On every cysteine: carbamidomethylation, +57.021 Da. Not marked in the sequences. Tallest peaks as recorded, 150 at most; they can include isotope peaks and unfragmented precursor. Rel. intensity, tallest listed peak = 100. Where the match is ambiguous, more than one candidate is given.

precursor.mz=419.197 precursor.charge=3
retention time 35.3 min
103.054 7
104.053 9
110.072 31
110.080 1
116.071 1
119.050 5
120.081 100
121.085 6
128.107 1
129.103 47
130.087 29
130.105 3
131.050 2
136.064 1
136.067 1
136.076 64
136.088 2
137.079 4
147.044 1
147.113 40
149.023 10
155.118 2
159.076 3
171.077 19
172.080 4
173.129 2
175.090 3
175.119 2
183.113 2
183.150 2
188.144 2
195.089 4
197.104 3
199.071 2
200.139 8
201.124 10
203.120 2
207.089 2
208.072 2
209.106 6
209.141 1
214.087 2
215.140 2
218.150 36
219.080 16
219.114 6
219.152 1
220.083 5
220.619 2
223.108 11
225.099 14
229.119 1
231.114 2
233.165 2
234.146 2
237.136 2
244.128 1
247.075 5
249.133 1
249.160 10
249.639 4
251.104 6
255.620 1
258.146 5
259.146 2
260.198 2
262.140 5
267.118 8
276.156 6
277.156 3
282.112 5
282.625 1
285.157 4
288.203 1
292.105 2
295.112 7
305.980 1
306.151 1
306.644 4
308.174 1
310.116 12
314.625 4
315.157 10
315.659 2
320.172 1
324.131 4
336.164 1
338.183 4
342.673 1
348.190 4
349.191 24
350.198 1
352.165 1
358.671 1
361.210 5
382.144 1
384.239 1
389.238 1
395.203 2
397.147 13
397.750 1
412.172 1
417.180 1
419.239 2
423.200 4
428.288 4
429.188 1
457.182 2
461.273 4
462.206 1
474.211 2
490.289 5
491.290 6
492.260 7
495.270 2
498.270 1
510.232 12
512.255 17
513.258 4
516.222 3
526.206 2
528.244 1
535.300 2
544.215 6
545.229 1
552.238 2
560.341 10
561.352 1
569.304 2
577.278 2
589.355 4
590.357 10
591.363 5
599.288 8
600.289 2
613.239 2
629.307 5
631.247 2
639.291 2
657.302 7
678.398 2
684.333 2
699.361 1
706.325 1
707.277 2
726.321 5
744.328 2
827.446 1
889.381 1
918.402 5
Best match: LSHGN[Deamidated]FSYMAK
Chance of being right: 0.99
Calculated mass: 1254.5703 Da; Intensity explained: 63%; Source protein: PTS system, glucose-like IIBC component (CD630_30890, Q184S5); Protein's organism: Clostridioides difficile
Peak annotations: {"104.053": "immonium M", "110.072": "immonium H", "120.081": "immonium F", "121.085": "immonium F iso1", "129.103": "y1-H2O", "130.087": "y1-NH3", "130.105": "y1-H2O iso1", "136.076": "immonium Y", "137.079": "immonium Y iso1", "147.113": "y1", "173.129": "a2", "183.113": "b2-H2O", "195.089": "int HG", "197.104": "int SH-CO", "200.139": "y2-H2O", "201.124": "b2", "207.089": "int SH-H2O", "218.150": "y2", "219.152": "y2 iso1", "223.108": "int SY-CO", "225.099": "int SH", "251.104": "int SY", "255.620": "b5 2+", "267.118": "int YM-CO", "295.112": "int YM", "310.116": "int HGN[Deamidated]", "320.172": "b3-H2O", "338.183": "b3", "349.191": "y3", "350.198": "y3 iso1", "382.144": "int SYM", "395.203": "b4", "397.147": "int SHGN[Deamidated]", "457.182": "int HGN[Deamidated]F", "510.232": "b5", "512.255": "y4", "513.258": "y4 iso1", "599.288": "y5", "600.289": "y5 iso1", "629.307": "a6", "639.291": "b6-H2O", "657.302": "b6", "726.321": "b7-H2O", "744.328": "b7", "889.381": "b8-H2O", "918.402": "y8"}

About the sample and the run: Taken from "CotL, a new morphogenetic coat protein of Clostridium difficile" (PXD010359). This sample is of Clostridioides difficile 630 origin. Conditions of this sample: strain: 630; material: spores; extract: total spore proteins, urea 8 M. The peptides result from digestion with trypsin. Instrument: Q Exactive HF (fragmentation by HCD).